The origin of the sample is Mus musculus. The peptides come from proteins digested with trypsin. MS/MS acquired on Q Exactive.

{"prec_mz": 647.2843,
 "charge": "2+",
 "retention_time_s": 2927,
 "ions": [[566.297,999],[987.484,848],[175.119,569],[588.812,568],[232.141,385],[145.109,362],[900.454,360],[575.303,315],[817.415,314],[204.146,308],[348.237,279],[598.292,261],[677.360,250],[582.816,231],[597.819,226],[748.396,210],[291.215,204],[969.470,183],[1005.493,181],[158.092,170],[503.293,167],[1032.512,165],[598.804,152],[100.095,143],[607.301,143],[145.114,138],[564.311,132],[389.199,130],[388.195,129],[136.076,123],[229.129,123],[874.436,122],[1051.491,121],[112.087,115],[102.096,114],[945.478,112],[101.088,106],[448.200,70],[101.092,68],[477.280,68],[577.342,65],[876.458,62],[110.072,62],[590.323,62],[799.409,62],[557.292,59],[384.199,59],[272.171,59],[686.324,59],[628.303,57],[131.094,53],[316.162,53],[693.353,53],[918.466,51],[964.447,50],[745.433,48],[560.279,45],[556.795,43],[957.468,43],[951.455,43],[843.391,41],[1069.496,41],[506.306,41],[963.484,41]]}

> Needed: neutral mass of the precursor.
In daltons, 1292.554, from (m/z − 1.00728) × 2.

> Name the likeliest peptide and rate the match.
(+144.10)-SM(+15.99)S(+79.97)ASSGLSAR
Confidence in the match: 0.99

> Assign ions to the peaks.
y1	175.12
b1	232.14
whole tag	145.11
y9-H3PO4	817.42
a1	204.15
prec-H3PO4++	598.29
y7	677.36
y8	748.40
y1-NH3	158.09
y5	503.29
y2-NH3	229.13
immonium R-NH3	112.09
b3-H3PO4	448.20
y6	590.32
y3-NH3	316.16
y10-H3PO4	964.45

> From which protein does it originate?
Serine/threonine-protein kinase MRCK alpha (Cdc42bpa, Q3UU96), residues 1614 to 1624.